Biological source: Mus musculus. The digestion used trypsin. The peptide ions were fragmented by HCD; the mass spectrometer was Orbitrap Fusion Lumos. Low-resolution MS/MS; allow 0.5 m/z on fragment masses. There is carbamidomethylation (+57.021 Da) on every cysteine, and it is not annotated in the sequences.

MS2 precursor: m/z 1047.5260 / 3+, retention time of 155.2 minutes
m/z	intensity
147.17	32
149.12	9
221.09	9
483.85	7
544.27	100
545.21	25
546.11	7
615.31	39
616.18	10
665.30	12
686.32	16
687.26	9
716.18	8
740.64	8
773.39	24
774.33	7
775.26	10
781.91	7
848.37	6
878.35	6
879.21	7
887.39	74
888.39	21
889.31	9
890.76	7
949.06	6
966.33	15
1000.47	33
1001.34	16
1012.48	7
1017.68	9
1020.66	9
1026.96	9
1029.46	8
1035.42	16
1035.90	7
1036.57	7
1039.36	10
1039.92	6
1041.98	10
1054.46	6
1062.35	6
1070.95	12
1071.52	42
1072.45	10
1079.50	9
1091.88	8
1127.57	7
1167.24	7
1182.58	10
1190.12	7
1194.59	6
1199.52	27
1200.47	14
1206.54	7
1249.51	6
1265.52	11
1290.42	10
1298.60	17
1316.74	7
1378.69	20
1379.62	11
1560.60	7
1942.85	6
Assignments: 483.85 (b8²⁺), 544.27 (y6), 545.21 (y6 M+1), 615.31 (y7), 616.18 (y7 M+1), 665.30 (b5), 686.32 (y8), 687.26 (y8 M+1), 740.64 (b13²⁺), 773.39 (y9), 774.33 (y9 M+1), 848.37 (b15²⁺), 887.39 (y10), 888.39 (y10 M+1), 966.33 (b8), 1000.47 (y11), 1001.34 (y11 M+1), 1026.96 (b18-NH3²⁺ or b18-H2O²⁺), 1035.42 (b18²⁺), 1054.46 (y12-NH3), 1070.95 (b19²⁺), 1071.52 (y12), 1072.45 (y12 M+1), 1079.50 (b9), 1127.57 (b20²⁺), 1182.58 (y13-NH3), 1194.59 (b10), 1199.52 (y13), 1200.47 (y13 M+1), 1265.52 (b11), 1290.42 (b24-H2O²⁺ or b24-NH3²⁺), 1298.60 (y14), 1378.69 (b12), 1379.62 (b12 M+1), 1560.60 (y16)
Candidate sequences:
#1 KM[Oxidation]EFITSLLDALTTDM[Oxidation]VQAINSAAPTGGGR (confidence 0.99)
Mods: oxidation on M2 and oxidation on M16 | Share of listed intensity explained: 73% | Bonds covered: 18 of 29 | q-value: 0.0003 | Taxon: Mus musculus | Observed mass: 3139.556 Da | Residues the ladder does not order: K1-I5, T6-L8, P25-R30